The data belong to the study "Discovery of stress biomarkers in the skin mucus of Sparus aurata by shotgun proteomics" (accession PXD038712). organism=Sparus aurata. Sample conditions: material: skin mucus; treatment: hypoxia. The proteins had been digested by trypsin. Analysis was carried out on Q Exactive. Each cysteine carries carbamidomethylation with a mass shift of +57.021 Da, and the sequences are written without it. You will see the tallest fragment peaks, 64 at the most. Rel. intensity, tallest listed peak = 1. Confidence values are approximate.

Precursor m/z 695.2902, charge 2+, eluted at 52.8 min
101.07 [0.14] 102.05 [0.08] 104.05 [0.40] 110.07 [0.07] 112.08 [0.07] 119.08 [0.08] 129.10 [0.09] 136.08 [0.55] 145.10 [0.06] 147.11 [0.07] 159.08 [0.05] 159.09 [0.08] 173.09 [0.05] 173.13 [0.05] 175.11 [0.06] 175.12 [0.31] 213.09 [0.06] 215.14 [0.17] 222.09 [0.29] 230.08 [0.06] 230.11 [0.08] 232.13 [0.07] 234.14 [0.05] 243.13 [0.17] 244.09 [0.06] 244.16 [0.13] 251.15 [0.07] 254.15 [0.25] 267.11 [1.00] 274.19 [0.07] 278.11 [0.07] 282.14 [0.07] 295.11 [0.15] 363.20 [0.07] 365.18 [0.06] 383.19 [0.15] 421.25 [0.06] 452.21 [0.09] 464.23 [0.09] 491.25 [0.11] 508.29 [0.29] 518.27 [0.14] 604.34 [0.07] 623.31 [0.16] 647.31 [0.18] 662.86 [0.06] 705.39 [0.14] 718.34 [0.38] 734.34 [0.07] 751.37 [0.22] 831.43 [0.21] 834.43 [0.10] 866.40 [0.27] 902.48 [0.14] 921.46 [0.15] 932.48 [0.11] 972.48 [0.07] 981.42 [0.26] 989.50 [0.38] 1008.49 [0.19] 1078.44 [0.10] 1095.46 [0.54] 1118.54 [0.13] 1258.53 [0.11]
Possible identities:
#1 MYNDDQDSFVR	0.99
Molecular formula: C58H84N16O22S
Monoisotopic mass: 1388.5667 Da
Precursor mass error: -0.6 ppm
Bonds covered: 10 of 10
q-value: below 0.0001
Annotated peaks:
101.07 [0.14] [Q immonium] 102.05 [0.08] [unassigned] 104.05 [0.40] [M immonium] 110.07 [0.07] [unassigned] 112.08 [0.07] [unassigned] 119.08 [0.08] [unassigned] 129.10 [0.09] [unassigned] 136.08 [0.55] [Y immonium] 145.10 [0.06] [unassigned] 147.11 [0.07] [unassigned] 159.08 [0.05] [unassigned] 159.09 [0.08] [unassigned] 173.09 [0.05] [unassigned] 173.13 [0.05] [unassigned] 175.11 [0.06] [unassigned] 175.12 [0.31] [y1] 213.09 [0.06] [unassigned] 215.14 [0.17] [unassigned] 222.09 [0.29] [unassigned] 230.08 [0.06] [int(ND)] 230.11 [0.08] [unassigned] 232.13 [0.07] [unassigned] 234.14 [0.05] [unassigned] 243.13 [0.17] [unassigned] 244.09 [0.06] [int(DQ)] 244.16 [0.13] [unassigned] 251.15 [0.07] [unassigned] 254.15 [0.25] [unassigned] 267.11 [1.00] [a2] 274.19 [0.07] [y2] 278.11 [0.07] [int(YN)] 282.14 [0.07] [unassigned] 295.11 [0.15] [b2] 363.20 [0.07] [unassigned] 365.18 [0.06] [unassigned] 383.19 [0.15] [unassigned] 421.25 [0.06] [y3] 452.21 [0.09] [unassigned] 464.23 [0.09] [unassigned] 491.25 [0.11] [y4-17] 508.29 [0.29] [y4] 518.27 [0.14] [unassigned] 604.34 [0.07] [unassigned] 623.31 [0.16] [y5] 647.31 [0.18] [unassigned] 662.86 [0.06] [unassigned] 705.39 [0.14] [unassigned] 718.34 [0.38] [unassigned] 734.34 [0.07] [y6-17] 751.37 [0.22] [y6] 831.43 [0.21] [unassigned] 834.43 [0.10] [unassigned] 866.40 [0.27] [y7] 902.48 [0.14] [unassigned] 921.46 [0.15] [unassigned] 932.48 [0.11] [unassigned] 972.48 [0.07] [unassigned] 981.42 [0.26] [y8] 989.50 [0.38] [unassigned] 1008.49 [0.19] [unassigned] 1078.44 [0.10] [y9-17] 1095.46 [0.54] [y9] 1118.54 [0.13] [unassigned] 1258.53 [0.11] [y10]
Likely interfering peptide: ASLEGTLAETQNR (2+), giving 159.08 b2; 518.27 y4; 647.31 y5; 718.34 y6; 831.43 y7; 932.48 y8; 989.50 y9; 1118.54 y10